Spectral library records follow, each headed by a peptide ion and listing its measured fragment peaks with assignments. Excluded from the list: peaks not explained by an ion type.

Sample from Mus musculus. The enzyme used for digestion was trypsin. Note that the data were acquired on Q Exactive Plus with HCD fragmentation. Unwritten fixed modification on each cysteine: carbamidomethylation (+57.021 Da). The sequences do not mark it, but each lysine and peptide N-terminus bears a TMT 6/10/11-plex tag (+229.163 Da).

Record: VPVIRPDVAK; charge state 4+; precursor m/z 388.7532
BEGIN PEAKS
112.087	1 (immonium R-NH3)
169.133	2 (internal PV-CO)
197.128	2 (internal PV)
213.086	3 (internal PD)
224.159	2 (y2++)
230.169	28 (intact tag)
270.191	3 (internal IR)
301.242	13 (a1)
329.237	46 (b1)
359.247	1 (y1-NH3)
376.274	56 (y1)
397.774	5 (b5++)
447.311	24 (y2)
457.783	1 (y6++)
466.312	1 (internal PVIR)
482.270	5 (internal IRPD)
503.814	100 (b7++)
514.325	10 (y7++)
525.357	6 (b3)
546.379	2 (y3)
553.346	5 (b8++)
563.859	1 (y8++)
638.441	2 (b4)
678.390	12 (internal PVIRPD)
758.460	2 (y5)
END PEAKS
Confidence in the match: almost certain, 99%